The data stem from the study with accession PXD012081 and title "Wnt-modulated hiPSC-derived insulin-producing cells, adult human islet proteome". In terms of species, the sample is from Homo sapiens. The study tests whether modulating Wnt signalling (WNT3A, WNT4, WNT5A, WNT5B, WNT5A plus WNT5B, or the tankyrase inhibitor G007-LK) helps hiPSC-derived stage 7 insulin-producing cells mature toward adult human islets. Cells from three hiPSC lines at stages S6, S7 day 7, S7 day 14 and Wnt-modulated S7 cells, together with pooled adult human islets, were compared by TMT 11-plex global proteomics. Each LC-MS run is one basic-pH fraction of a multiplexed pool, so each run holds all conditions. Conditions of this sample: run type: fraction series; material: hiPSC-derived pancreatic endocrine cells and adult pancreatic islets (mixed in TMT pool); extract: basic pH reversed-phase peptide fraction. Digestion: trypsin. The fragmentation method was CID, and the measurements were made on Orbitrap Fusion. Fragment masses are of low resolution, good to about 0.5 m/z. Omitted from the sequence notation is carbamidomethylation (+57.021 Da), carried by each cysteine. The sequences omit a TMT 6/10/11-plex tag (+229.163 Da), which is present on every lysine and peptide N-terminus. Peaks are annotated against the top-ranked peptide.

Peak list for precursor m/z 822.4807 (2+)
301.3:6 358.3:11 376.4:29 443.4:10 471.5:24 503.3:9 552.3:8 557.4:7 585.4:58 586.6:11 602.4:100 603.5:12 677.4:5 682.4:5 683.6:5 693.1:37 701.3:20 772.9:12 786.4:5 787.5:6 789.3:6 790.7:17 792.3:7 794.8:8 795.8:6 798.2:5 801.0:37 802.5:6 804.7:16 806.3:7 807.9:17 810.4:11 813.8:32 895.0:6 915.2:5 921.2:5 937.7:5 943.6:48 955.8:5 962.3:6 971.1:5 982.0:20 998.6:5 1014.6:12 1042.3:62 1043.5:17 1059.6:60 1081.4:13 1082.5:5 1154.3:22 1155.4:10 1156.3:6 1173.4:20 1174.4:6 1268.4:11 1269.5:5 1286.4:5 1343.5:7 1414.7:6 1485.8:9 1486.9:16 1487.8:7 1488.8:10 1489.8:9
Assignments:
y1+ +K: 376.4
y3+ +PE: 602.4
y4+ +V: 701.3
y7+ +PFN: 1059.6
b1+ +A: 301.3
b2+ +G: 358.3
b3+ +I: 471.5
b4+ +N: 585.4
b5+ +P: 682.4
b7+ +FN: 943.6
y4-H2O+: 683.6
a3+: 443.4
a4+: 557.4
a8+: 1014.6
precursor-H2O++: 813.8
b4+ M+1: 586.6
y3+ M+1: 603.5
Peptide call: AGINPFNVPEK
Est. probability: 99%
Chemical formula: C70[13C]8H124N16[15N]2O20; Cleavages seen: 8 of 10; Species: Homo sapiens; Precursor neutral mass: 1642.947 Da; Residues the ladder does not order: F6-N7, P9-E10